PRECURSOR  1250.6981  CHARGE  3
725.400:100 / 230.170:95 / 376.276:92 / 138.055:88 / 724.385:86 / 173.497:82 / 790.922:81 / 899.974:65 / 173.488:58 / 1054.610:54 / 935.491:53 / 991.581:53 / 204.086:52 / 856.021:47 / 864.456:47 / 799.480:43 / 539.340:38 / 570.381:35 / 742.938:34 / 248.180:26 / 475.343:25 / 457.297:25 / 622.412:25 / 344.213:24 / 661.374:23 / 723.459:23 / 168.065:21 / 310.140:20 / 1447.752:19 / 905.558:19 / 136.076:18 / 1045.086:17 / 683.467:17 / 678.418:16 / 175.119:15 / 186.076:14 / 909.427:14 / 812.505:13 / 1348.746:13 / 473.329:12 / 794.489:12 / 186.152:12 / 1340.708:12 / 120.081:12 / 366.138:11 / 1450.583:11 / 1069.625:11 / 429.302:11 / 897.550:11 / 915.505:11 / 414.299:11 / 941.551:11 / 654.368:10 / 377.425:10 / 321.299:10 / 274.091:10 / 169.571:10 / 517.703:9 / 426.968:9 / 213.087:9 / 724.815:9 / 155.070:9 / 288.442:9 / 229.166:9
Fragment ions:
ion	m/z
imm F	120.08
imm Y	136.08
intact tag	230.17
b1	344.21
y1	376.28
a2	429.30
b2	457.30
y2	475.34
b3	570.38
y3	622.41
b8^2	678.42
b4	683.47
y4	723.46
b9^2	742.94
y5	794.49
b10^2	799.48
b5	812.51
b11^2	856.02
b12^2	905.56
b6	941.55
b14^2	991.58
y7	1054.61
b16^2	1069.63
b21^2	1348.75
Proposed peptides: {"(tmt)-NIILEEGK(tmt)EILVGDVGQTVDDPYATFVK(tmt)": 0.99}
Modified residues: a TMT 6/10/11-plex tag on the N-terminus, a TMT 6/10/11-plex tag on K8 and a TMT 6/10/11-plex tag on K28
Chemical formula: C162[13C]12H280N35[15N]3O52
Mass error: -0.6 ppm
Cleavages seen: 19 of 27
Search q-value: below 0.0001
Neutral mass: 3749.072 Da

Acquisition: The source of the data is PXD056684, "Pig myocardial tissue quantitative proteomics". Biological source: Sus scrofa domesticus. Conditions of this sample: strain: Large White; material: myocardial tissue. The peptides result from digestion with trypsin. The instrument in this experiment was Orbitrap Fusion; ions were fragmented by HCD.